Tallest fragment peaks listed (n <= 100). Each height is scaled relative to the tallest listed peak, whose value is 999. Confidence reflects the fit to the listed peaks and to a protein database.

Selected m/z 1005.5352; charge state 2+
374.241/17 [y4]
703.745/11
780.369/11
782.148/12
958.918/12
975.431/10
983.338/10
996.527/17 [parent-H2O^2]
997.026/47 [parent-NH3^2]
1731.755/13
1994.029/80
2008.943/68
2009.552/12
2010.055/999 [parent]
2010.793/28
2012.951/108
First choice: QATKGEVVSHIASDNVLGGK
Posterior probability: 60%
Next best: none close
Measured neutral mass: 2009.056 Da

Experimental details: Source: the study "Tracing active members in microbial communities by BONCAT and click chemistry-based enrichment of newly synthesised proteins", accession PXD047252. Organisms in this study: Saccharomyces cerevisiae and Escherichia coli str. K-12 substr. W3110. Conditions of this sample: extract: newly synthesised protein eluate (amino acid-blocked streptavidin beads). Cleavage enzyme: trypsin. These spectra were measured on Bruker Daltonics timsTOF series.